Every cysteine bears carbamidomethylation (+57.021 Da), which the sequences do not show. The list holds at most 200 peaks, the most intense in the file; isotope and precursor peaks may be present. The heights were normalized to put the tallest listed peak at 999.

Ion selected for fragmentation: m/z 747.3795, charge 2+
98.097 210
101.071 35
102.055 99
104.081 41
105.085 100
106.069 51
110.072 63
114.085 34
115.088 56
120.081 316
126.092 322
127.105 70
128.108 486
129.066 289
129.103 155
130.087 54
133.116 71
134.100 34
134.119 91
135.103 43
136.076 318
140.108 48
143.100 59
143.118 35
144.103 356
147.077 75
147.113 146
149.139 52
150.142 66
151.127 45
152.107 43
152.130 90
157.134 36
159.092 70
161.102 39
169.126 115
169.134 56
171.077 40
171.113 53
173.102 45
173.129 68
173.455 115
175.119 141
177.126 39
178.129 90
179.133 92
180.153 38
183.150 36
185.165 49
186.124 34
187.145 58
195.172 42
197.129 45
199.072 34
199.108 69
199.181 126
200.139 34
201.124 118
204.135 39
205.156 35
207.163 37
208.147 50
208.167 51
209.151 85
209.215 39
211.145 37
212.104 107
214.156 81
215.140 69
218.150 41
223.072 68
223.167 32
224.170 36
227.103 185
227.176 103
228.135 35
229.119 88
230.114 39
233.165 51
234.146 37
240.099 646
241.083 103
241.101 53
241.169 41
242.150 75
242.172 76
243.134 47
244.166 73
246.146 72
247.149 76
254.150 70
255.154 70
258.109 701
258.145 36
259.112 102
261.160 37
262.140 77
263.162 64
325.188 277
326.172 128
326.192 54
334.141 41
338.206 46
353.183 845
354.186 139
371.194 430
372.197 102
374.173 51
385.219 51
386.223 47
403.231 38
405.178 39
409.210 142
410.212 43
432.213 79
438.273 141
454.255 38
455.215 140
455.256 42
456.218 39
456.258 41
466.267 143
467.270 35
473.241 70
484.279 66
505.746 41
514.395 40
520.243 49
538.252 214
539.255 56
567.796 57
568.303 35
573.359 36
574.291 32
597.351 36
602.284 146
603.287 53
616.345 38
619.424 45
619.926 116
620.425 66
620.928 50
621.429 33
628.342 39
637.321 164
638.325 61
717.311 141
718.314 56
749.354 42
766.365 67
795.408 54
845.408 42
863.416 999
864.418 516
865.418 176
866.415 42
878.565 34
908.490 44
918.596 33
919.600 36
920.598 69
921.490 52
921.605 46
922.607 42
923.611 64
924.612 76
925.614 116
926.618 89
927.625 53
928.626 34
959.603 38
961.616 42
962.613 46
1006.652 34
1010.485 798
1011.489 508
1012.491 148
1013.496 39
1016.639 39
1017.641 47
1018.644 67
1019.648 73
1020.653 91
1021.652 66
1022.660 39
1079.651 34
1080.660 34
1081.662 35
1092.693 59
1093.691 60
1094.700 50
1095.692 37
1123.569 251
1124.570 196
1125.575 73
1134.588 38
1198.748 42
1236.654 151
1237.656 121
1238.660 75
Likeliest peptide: EQLIFPEVEFDK - firm
Mods: none; Theoretical neutral mass: 1492.7450 Da; Precursor error: -0.3 ppm; Bonds covered: 10 of 11; Order not fixed by the main ion series: E1-Q2
Ions assigned: 101.071 imm(Q), 102.055 a1, 120.081 imm(F), 129.103 y1-H2O, 130.087 y1-NH3, 147.113 y1, 199.108 internal-PE-CO, 199.181 internal-LI-CO, 201.124 internal-EV-CO, 214.156 internal-QL-CO, 227.103 internal-PE, 227.176 internal-LI, 229.119 internal-EV, 230.114 a2, 233.165 internal-IF-CO, 240.099 b2-H2O, 241.083 b2-NH3, 241.101 b2-H2O iso1, 242.150 internal-QL, 258.109 b2, 259.112 b2 iso1, 261.160 internal-IF, 262.140 y2, 326.172 internal-PEV, 353.183 b3-H2O, 354.186 b3-H2O iso1, 371.194 b3, 372.197 b3 iso1, 374.173 internal-FPE, 409.210 y3, 410.212 y3 iso1, 432.213 y7 2+, 455.215 internal-PEVE, 456.218 internal-PEVE iso1, 466.267 b4-H2O, 467.270 b4-H2O iso1, 473.241 internal-FPEV, 484.279 b4, 505.746 y8 2+, 520.243 y4-H2O, 538.252 y4, 539.255 y4 iso1, 602.284 internal-PEVEF, 603.287 internal-PEVEF iso1, 637.321 y5, 638.325 y5 iso1, 717.311 internal-PEVEFD, 718.314 internal-PEVEFD iso1, 766.365 y6, 845.408 y7-H2O, 863.416 y7, 864.418 y7 iso1, 865.418 y7 iso2, 866.415 y7 iso3, 1010.485 y8, 1011.489 y8 iso1, 1012.491 y8 iso2, 1013.496 y8 iso3, 1123.569 y9, 1124.570 y9 iso1, 1125.575 y9 iso2, 1236.654 y10, 1237.656 y10 iso1, 1238.660 y10 iso2

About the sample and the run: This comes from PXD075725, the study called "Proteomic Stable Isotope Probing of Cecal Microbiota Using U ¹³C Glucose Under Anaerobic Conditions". Sample details: organism: mouse cecal microbiota; treatment: 100% U-13C glucose labelling; medium: deoxygenated M9 medium with 0.3 g/L sodium thioglycolate; setting: anaerobic incubation. Proteolysis: trypsin. Data were collected with HCD fragmentation on Orbitrap Fusion Lumos.